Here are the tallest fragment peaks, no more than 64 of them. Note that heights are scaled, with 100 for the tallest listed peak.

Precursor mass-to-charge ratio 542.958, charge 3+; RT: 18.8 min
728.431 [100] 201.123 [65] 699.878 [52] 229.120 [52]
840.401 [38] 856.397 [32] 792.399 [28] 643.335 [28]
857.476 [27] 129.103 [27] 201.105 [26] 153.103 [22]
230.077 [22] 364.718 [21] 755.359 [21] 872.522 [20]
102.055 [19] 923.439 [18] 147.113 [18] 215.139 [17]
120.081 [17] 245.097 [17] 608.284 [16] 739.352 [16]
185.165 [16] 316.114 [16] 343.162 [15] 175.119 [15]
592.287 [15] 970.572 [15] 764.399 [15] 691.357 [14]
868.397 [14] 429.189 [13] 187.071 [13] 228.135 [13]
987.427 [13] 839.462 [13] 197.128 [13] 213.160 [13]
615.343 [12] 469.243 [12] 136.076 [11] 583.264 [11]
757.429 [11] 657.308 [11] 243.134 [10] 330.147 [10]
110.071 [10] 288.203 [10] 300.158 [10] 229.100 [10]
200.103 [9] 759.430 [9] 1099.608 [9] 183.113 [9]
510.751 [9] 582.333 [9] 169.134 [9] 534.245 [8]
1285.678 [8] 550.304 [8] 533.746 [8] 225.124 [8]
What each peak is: 728.431: y6+ | 201.123: a2+ | 699.878: y12++ | 229.120: b2+ | 643.335: y11++ | 857.476: y7+ | 129.103: y1-H2O+ | 364.718: y6++ | 102.055: imm. E | 147.113: y1+ | 316.114: internal GEE | 970.572: y8+ | 764.399: y13++ | 691.357: y12-NH3++ | 839.462: y7-H2O+ | 469.243: internal PQDK | 657.308: b6+ | 300.158: internal ELG | 1099.608: y9+ | 1285.678: y11+ | 550.304: y9++
Proposed sequence: VELGEELEPQDKLK
Conf.: 0.99
Mods: none
Molecular formula: C71H119N17O26
Monoisotopic mass: 1625.8512 Da
Share of listed intensity explained: 46%
Bonds covered: 8 of 13
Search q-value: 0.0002
Taxon: Vibrio cholerae
Observed mass: 1625.852 Da

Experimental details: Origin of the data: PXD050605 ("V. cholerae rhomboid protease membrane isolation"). The sample comes from Vibrio cholerae O1 biovar El Tor str. N16961. Digestion protease: trypsin. The instrument in this experiment was Orbitrap Fusion Lumos.